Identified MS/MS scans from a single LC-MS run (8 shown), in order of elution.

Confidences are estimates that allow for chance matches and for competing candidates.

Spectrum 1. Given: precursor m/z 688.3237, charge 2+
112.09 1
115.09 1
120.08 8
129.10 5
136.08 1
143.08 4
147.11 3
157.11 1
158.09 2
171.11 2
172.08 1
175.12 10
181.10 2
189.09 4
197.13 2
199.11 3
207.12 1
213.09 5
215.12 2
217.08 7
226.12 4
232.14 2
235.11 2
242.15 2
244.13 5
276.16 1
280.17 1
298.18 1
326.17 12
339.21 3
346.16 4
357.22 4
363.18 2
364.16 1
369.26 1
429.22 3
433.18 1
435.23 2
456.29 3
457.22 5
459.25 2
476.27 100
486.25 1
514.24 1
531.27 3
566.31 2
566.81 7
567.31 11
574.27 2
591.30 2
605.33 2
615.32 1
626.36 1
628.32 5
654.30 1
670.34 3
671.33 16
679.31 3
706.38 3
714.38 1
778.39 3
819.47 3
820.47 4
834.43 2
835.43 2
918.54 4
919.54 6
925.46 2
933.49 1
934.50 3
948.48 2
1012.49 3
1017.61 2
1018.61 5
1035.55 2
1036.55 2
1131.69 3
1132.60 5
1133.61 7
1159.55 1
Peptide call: SEFSFVDM[Oxidation]NGVK
ID confidence: 0.90
Runners-up: nothing close
Precursor error: +14.7 ppm; Bond coverage: 6 of 11; Order not fixed by the main ion series: S1-E2, D7-V11
Peak annotations: y1 147.11; y6 679.31; y7 778.39; y8 925.46; y9 1012.49; y10 1159.55; b2 217.08; y1-18 129.10; y6-64 615.32; y7-64 714.38; b4-18 433.18; a2 189.09; Imm-F 120.08
Probably co-isolated: DKLVVLTGLSGSGK, 2+, precursor 687.41. Ions: b2 244.13; b3 357.22; y5 435.23; b4 456.29; y7 605.33; y8 706.38; y9 819.47; y10 918.54; y11 1017.61

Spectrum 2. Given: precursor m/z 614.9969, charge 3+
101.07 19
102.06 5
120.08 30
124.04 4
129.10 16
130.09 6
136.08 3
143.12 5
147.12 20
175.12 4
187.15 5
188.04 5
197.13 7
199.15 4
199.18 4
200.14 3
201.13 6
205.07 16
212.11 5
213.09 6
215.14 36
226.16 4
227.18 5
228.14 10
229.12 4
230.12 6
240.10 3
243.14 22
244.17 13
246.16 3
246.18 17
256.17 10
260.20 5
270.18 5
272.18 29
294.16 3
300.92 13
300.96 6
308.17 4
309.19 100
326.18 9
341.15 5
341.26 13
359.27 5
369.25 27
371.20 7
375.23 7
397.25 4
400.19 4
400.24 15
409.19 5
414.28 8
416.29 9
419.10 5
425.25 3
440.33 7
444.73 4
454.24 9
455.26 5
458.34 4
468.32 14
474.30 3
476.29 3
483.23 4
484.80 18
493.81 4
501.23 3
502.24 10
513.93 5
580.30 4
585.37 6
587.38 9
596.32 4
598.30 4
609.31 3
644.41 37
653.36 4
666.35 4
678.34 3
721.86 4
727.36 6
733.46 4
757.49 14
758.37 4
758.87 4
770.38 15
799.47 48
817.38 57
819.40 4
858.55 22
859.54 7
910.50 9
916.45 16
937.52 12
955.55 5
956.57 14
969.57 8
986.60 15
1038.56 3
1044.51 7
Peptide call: TREDISDVQPDLVLDK
ID confidence: 0.98
Runners-up: nothing close
Precursor error: +17.2 ppm; Bond coverage: 9 of 15; Order not fixed by the main ion series: T1-D4, S6-D7, P10-D11, L14-D15
Peak annotations: y1 147.12; y3 375.23; y4 474.30; y5 587.38; y7 799.47; y7^2+ 400.24; b4 502.24; b5^2+ 308.17; b7 817.38; b7^2+ 409.19; b8 916.45; b9 1044.51; y1-18 129.10; y1-17 130.09; y8-17 910.50; y8-18^2+ 455.26; b7-18^2+ 400.19; precursor-17^3+ 609.31; internal PDL 326.18; internal QPD 341.15; internal PDLV 425.25; internal QPDL 454.24; internal PDLVLD 653.36; Imm-Q 101.07; Imm-E 102.06
Probably co-isolated: LEQTIGEVVIK, 2+, precursor 614.87. Ions: b2 243.14; y2 260.20; y3 359.27; b3 371.20; y4 458.34; y6 644.41; y7 757.49; y9 986.60

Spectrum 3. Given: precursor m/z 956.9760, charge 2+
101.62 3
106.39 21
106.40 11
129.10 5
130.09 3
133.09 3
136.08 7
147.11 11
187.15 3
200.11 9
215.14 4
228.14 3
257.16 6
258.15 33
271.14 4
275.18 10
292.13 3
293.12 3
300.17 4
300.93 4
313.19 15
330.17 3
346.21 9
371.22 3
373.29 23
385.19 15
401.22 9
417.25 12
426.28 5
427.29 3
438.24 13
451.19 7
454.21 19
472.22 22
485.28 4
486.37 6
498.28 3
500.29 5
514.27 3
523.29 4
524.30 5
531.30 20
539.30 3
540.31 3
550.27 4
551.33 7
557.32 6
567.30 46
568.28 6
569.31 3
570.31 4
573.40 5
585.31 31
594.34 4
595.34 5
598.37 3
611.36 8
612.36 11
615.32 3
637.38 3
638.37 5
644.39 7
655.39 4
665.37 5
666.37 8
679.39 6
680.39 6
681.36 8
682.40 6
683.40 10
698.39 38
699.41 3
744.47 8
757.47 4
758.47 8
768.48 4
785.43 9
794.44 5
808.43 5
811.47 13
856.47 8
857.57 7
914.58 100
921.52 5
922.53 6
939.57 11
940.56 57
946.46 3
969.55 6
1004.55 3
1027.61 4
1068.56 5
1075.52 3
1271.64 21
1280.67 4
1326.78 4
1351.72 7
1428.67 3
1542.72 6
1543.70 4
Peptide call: SGLLNDNMM[Oxidation]LEQLYQK
ID confidence: 0.85
Runners-up: nothing close
Precursor error: +15.9 ppm; Bond coverage: 11 of 15; Order not fixed by the main ion series: S1-L3, D6-M8
Peak annotations: y1 147.11; y2 275.18; y3 438.24; y4 551.33; y5 679.39; y6 808.43; y7 921.52; y8 1068.56; y11 1428.67; y12 1542.72; b3 258.15; b5 485.28; y1-18 129.10; y1-17 130.09; y2-18 257.16; y8-64 1004.55; Imm-Y 136.08

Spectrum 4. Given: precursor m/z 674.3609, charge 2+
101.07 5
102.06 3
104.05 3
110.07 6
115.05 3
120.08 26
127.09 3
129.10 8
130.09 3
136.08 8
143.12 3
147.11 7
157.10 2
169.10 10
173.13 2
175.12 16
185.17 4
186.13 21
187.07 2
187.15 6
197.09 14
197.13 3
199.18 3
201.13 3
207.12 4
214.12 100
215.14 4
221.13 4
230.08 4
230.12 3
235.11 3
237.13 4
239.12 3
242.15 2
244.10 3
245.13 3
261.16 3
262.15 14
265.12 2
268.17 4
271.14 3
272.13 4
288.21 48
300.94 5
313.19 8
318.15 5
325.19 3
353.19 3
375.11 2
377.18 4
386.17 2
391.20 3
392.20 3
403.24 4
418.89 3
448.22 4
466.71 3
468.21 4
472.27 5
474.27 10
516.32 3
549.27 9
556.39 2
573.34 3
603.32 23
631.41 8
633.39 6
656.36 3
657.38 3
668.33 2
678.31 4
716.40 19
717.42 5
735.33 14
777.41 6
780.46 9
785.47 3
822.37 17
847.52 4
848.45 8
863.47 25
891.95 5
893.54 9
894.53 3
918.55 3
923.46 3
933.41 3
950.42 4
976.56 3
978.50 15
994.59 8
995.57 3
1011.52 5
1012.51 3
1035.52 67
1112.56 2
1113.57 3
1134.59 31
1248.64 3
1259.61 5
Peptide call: VNVGDFIEADIR
ID confidence: 0.99
Runners-up: nothing close
Precursor error: +18.0 ppm; Bond coverage: 11 of 11; Order not fixed by the main ion series: none
Peak annotations: y1 175.12; y2 288.21; y3 403.24; y4 474.27; y5 603.32; y6 716.40; y7 863.47; y8 978.50; y9 1035.52; y10 1134.59; y11 1248.64; b2 214.12; b3 313.19; b2-17 197.09; b4-17 353.19; b5-17 468.21; a2 186.13; internal VG-28 129.10; internal VG 157.10; internal AD 187.07; internal FI 261.16; internal NVG 271.14; internal VGD 272.13; internal NVGD 386.17; Imm-E 102.06; Imm-F 120.08

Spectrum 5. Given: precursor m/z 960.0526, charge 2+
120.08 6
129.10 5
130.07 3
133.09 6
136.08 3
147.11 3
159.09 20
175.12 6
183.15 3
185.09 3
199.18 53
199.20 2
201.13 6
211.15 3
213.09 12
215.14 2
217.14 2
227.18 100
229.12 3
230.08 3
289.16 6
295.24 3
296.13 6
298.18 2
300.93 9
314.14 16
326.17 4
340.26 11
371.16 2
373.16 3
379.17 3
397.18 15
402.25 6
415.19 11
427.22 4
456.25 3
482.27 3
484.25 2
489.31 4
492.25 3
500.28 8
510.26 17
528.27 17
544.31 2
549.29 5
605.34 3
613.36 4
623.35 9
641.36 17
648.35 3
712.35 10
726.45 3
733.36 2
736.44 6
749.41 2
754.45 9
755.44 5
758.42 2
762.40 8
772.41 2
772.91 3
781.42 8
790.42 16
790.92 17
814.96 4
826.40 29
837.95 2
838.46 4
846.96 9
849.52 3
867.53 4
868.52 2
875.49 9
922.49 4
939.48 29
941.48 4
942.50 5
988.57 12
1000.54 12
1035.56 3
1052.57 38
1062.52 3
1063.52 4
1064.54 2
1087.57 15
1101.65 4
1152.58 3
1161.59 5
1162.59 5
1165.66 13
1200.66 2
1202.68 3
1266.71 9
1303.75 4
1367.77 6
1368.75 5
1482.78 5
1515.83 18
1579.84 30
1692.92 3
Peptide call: IILPDTTILLNYM[Oxidation]LNR
ID confidence: 0.99
Runners-up: nothing close
Precursor error: +16.1 ppm; Bond coverage: 13 of 15; Order not fixed by the main ion series: D5-T6
Peak annotations: y1 175.12; y2 289.16; y3 402.25; y4 549.29; y5 712.35; y6 826.40; y7 939.48; y8 1052.57; y9 1165.66; y10 1266.71; y12 1482.78; y13 1579.84; y13^2+ 790.42; y14 1692.92; y14^2+ 846.96; b2 227.18; b3 340.26; b7 754.45; b8 867.53; y5-64 648.35; y6-64 762.40; y7-64 875.49; y8-64 988.57; y11-64 1303.75; y13-64 1515.83; y13-64^2+ 758.42; y13-18^2+ 781.42; y14-64^2+ 814.96; y14-17^2+ 838.46; b7-18 736.44; b8-18 849.52; a2 199.18; a7 726.45; internal LP-28 183.15; internal PD-28 185.09; internal LP 211.15; internal PD 213.09; internal TI 215.14; internal PDT-18 296.13; internal PDT 314.14; internal LPD 326.17; internal PDTT 415.19; internal LPDT 427.22; internal PDTTI 528.27; internal PDTTIL 641.36; Imm-Y 136.08; y13^2+ isotope 790.92

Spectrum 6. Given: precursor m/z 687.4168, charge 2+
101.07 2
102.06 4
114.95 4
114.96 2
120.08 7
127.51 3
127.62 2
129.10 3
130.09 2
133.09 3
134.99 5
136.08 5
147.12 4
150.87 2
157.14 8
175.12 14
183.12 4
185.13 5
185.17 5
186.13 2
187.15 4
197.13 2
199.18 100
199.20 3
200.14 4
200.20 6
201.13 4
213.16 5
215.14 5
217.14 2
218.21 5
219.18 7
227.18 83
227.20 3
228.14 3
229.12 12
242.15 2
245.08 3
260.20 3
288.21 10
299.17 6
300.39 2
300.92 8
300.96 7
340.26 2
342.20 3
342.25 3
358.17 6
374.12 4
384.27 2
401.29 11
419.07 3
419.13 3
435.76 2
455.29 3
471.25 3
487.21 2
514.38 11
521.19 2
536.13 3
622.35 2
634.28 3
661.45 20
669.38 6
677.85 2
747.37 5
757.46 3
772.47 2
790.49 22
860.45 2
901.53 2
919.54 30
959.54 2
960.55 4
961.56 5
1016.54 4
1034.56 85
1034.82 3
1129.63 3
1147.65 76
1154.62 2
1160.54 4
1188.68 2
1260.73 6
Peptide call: LLIDEEFLLLR
ID confidence: 0.99
Runners-up: nothing close
Precursor error: +16.3 ppm; Bond coverage: 10 of 10; Order not fixed by the main ion series: none
Peak annotations: y1 175.12; y2 288.21; y3 401.29; y4 514.38; y5 661.45; y6 790.49; y7 919.54; y8 1034.56; y9 1147.65; y10 1260.73; b2 227.18; b3 340.26; b4 455.29; b7 860.45; y7-18 901.53; y9-18 1129.63; y10-17^2+ 622.35; a2 199.18; internal ID-28 201.13; internal ID 229.12; internal DE 245.08; internal IDE 358.17; internal DEE 374.12; internal IDEE 487.21; internal DEEF 521.19; Imm-E 102.06; Imm-F 120.08

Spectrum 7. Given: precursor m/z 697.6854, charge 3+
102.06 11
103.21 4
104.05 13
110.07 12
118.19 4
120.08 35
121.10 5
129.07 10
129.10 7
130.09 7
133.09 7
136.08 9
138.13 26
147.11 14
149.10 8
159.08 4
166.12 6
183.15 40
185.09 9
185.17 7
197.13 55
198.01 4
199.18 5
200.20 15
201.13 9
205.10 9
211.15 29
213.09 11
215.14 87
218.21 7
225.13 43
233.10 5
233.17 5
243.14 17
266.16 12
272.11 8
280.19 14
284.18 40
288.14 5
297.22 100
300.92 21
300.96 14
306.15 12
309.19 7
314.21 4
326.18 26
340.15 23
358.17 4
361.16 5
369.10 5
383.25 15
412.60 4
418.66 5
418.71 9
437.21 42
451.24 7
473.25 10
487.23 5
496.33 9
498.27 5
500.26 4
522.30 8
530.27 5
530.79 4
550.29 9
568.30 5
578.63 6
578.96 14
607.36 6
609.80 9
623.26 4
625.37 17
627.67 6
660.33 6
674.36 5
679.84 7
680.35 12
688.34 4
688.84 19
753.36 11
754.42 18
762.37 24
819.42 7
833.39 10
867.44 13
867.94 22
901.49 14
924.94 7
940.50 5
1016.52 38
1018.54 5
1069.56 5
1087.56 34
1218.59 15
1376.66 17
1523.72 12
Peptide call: EIDPLFGTMADFEELVHK
ID confidence: 0.99
Runners-up: nothing close
Precursor error: +15.0 ppm; Bond coverage: 15 of 17; Order not fixed by the main ion series: E1-I2, P4-L5
Peak annotations: y1 147.11; y2 284.18; y3 383.25; y4 496.33; y5 625.37; y6 754.42; y7 901.49; y7^2+ 451.24; y8 1016.52; y9 1087.56; y10 1218.59; y10^2+ 609.80; y11^2+ 660.33; y12 1376.66; y12^2+ 688.84; y13 1523.72; y13^2+ 762.37; y15^2+ 867.44; y15^3+ 578.63; b2 243.14; b3 358.17; b5 568.30; y1-18 129.10; y1-17 130.09; y2-18 266.16; y5-18 607.36; y9-18 1069.56; y12-18^2+ 679.84; y13-18^2+ 753.36; b2-18 225.13; b3-18 340.15; b4-18 437.21; b5-18 550.29; a1 102.06; a2 215.14; internal GT 159.08; internal PL-28 183.15; internal DP-28 185.09; internal FG 205.10; internal PL 211.15; internal DP 213.09; internal TM 233.10; internal FGT 306.15; internal IDP 326.18; internal GTMA 361.16; internal DPLF 473.25; Imm-M 104.05; Imm-H 110.07; Imm-F 120.08; y15^2+ isotope 867.94

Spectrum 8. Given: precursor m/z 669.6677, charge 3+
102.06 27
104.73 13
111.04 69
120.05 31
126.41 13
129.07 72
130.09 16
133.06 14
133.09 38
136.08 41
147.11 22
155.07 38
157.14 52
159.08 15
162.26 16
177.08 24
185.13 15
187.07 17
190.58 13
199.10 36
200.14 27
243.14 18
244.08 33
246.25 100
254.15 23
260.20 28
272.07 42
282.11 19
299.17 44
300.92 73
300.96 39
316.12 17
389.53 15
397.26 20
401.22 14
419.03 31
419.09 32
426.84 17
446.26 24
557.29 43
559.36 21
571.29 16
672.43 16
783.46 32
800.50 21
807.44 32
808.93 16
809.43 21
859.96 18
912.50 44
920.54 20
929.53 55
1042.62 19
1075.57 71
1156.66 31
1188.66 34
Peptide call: EC[Carbamidomethyl]TGEEILYELIC[Carbamidomethyl]HLK
ID confidence: 0.99
Runners-up: nothing close
Precursor error: +16.1 ppm; Bond coverage: 8 of 15; Order not fixed by the main ion series: E1-T3, G4-I7, Y9-E10
Peak annotations: y1 147.11; y2 260.20; y3 397.26; y4 557.29; y6 783.46; y8 1075.57; y9 1188.66; y13^2+ 808.93; y1-17 130.09; b2-18 272.07; a1 102.06; internal GEE 316.12; Imm-Y 136.08; y13^2+ isotope 809.43

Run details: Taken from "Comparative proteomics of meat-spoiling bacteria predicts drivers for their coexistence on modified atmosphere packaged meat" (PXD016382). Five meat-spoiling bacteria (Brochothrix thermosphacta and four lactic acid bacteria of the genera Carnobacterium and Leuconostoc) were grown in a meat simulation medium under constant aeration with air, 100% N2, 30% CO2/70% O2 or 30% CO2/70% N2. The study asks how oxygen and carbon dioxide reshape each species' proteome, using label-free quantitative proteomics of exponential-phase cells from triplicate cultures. Experimental condition: material: bacterial cells; medium: meat simulation medium; time: exponential growth phase. The protein sample was treated with trypsin for digestion. Recorded with HCD fragmentation (instrument: Q Exactive HF-X).